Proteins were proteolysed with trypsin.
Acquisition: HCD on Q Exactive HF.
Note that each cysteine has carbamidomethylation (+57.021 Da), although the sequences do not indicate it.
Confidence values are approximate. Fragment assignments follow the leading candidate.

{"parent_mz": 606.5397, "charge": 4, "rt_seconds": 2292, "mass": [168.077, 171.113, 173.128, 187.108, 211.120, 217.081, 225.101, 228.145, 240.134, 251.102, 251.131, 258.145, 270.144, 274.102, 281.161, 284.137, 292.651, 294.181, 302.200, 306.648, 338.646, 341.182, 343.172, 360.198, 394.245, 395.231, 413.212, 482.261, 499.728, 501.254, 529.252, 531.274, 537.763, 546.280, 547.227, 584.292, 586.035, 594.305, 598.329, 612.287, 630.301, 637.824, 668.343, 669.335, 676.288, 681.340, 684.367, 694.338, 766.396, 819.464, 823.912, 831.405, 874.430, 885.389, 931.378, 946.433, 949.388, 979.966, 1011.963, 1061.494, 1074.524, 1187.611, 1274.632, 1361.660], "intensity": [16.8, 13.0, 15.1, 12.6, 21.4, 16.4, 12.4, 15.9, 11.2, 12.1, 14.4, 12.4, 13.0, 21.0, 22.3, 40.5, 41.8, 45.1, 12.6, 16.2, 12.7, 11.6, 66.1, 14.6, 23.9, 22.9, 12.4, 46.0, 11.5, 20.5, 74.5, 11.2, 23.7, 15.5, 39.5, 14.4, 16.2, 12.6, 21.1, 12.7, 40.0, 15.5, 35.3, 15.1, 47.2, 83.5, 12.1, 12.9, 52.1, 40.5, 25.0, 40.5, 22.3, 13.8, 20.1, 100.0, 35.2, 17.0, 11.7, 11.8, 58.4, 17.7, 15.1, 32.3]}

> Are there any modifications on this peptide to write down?
Yes, modified as follows: oxidation on M5.

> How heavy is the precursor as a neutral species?
Mass (neutral) 2422.130 Da, computed as (m/z − 1.00728) × 4.

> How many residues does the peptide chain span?
It has 20 residues.

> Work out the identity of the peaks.
internal GI (171.11), b2-NH3+ (211.12), internal TD (217.08), b2+ (228.15), internal GIS-H2O (240.13), internal GIS (258.15), internal TDG (274.10), y2+ (294.18), b5++ (338.65), b3+ (343.17), y3+ (395.23), y4+ (482.26), a4+ (501.25), b4+ (529.25), y8++ (537.76), y9++ (594.31), b5-CH4SO+ (612.29), y10++ (637.82), y5+ (668.34), b5+ (676.29), y11++ (681.34), y17+++ (694.34), y13++ (766.40), y14++ (823.91), y6+ (831.41), y15++ (874.43), b8-CH4SO+ (885.39), b8-H2O+ (931.38), y7+ (946.43), b8+ (949.39), y8+ (1074.52), y9+ (1187.61), y10+ (1274.63), y11+ (1361.66)

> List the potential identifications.
ARDWM(ox)TDGISSLKDYWSTFK 0.99

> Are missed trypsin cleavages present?
Total missed: 2 (after R2 and K13).

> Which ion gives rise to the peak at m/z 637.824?
The ion y10++ accounts for m/z 637.824: the last 10 residues (SLKDYWSTFK), charge 2+.

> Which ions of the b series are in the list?
b2, b3, b4, b5 and b8.